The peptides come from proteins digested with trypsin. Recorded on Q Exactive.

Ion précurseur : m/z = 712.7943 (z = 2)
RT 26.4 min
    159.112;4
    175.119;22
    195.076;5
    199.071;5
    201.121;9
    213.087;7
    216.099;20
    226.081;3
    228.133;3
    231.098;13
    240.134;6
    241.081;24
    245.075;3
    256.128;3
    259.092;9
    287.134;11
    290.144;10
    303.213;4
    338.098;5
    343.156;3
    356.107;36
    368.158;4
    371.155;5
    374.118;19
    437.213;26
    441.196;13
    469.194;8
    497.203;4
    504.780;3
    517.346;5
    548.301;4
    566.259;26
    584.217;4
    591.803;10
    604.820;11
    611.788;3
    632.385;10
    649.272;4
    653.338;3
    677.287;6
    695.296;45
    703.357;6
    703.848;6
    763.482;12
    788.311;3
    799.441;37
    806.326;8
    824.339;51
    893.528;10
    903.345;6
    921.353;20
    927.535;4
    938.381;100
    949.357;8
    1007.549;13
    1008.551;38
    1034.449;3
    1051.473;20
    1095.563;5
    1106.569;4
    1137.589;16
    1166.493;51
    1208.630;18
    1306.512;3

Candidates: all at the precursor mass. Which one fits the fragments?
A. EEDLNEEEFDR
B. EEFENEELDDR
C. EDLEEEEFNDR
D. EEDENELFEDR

The answer is EEDLNEEEFDR, option A. Matches (b and y ions) = 11 for A, 4 for B, 4 for C and 7 for D.

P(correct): 99%
Identified fragments: 175.12 [y1+]; 228.13 [internal LN]; 231.10 [a2+]; 241.08 [b2-H2O+]; 245.08 [internal ED]; 259.09 [b2+]; 290.14 [y2+]; 356.11 [b3-H2O+]; 374.12 [b3+]; 437.21 [y3+]; 469.19 [b4-H2O+]; 566.26 [y4+]; 584.22 [b5-NH3+]; 677.29 [y5-H2O+]; 695.30 [y5+]; 806.33 [y6-H2O+]; 824.34 [y6+]; 921.35 [y7-NH3+]; 938.38 [y7+]; 1051.47 [y8+]; 1166.49 [y9+]